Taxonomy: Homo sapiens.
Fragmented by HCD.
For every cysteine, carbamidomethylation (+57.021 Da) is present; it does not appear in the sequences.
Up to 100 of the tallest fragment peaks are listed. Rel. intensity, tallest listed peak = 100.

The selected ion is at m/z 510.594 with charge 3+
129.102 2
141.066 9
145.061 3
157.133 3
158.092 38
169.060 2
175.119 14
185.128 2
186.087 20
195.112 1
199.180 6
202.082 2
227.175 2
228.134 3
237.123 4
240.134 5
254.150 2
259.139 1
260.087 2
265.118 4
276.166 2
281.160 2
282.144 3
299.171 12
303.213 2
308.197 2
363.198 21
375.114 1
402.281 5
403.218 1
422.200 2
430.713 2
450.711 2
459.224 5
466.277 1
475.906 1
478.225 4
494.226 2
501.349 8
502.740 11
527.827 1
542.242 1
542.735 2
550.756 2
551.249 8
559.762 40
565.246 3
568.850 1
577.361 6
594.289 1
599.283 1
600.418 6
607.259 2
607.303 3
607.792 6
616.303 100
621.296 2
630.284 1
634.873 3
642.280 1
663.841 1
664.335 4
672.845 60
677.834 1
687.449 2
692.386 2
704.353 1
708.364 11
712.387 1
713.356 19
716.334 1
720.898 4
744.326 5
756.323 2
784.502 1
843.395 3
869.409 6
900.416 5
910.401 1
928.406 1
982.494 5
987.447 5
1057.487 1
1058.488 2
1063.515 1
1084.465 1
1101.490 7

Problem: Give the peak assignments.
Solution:
145.061	internal-SG
157.133	internal-AI-28
158.092	a2
169.060	b2-17
175.119	y1
185.128	internal-AI
186.087	b2
199.180	internal-II-28
202.082	internal-NS
227.175	internal-II
228.134	internal-IN
259.139	y2-17
276.166	y2
281.160	b3-18
282.144	b3-17
299.171	b3
363.198	y3
422.200	y7-17^2
430.713	y7^2
450.711	y8-17^2
459.224	y8^2
478.225	y4
494.226	y9-17^2
502.740	y9^2
550.756	y10-18^2
551.249	y10-17^2
559.762	y10^2
607.303	y11-18^2
607.792	y11-17^2
616.303	y11^2
663.841	y12-18^2
664.335	y12-17^2
672.845	y12^2
708.364	y13^2
843.395	y7-17
900.416	y8-17
987.447	y9-17
1101.490	y10-17

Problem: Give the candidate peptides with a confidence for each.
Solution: NAIINSGPREDSTR
Assignment confidence: confident